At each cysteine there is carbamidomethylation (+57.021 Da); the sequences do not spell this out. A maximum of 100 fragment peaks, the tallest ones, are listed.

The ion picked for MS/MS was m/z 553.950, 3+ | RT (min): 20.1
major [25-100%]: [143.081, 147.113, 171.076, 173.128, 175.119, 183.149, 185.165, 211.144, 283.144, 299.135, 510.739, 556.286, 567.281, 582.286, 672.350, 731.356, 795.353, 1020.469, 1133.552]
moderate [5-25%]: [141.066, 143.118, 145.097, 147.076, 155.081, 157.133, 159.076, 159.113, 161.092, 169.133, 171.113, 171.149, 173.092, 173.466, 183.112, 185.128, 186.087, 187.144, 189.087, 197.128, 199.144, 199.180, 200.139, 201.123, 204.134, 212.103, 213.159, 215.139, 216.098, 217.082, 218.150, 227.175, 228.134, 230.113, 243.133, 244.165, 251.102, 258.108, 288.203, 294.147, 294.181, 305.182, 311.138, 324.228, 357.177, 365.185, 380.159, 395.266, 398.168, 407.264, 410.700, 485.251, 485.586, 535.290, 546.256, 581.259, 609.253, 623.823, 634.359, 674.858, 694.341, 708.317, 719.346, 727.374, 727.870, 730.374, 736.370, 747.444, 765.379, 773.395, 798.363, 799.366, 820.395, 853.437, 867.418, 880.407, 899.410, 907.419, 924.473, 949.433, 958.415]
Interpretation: STQPLLAETHGGYSAK
Chance of being right: 99%
Runners-up: none in contention
Modified residues: none; Intensity explained: 34%; Cleavages seen: 12 of 15; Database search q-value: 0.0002; Precursor neutral mass: 1658.828 Da; Order taken from the database: S1-T2, G11-Y13
Ions assigned: 672.35 y13²⁺, 171.08 b2-H2O, 147.11 y1, 1020.47 y10, 1133.55 y11, 510.74 y10²⁺, 567.28 y11²⁺, 582.29 y6, 299.14 b3-H2O, 820.40 y8, 201.12 y2-NH3, 324.23 internal PLL, 949.43 y9, 719.35 y7, 189.09 b2, 161.09 a2, 727.87 y14-NH3²⁺, 924.47 b9-NH3, 623.82 y12²⁺, 410.70 y8²⁺, 218.15 y2, 305.18 y3, 727.37 y14-H2O²⁺, 200.14 y2-H2O, 736.37 y14²⁺, 395.27 internal PLLA

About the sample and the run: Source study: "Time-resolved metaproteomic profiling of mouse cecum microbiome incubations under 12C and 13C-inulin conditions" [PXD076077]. Digested with trypsin. The fragmentation method was HCD, and the measurements were made on Orbitrap Fusion.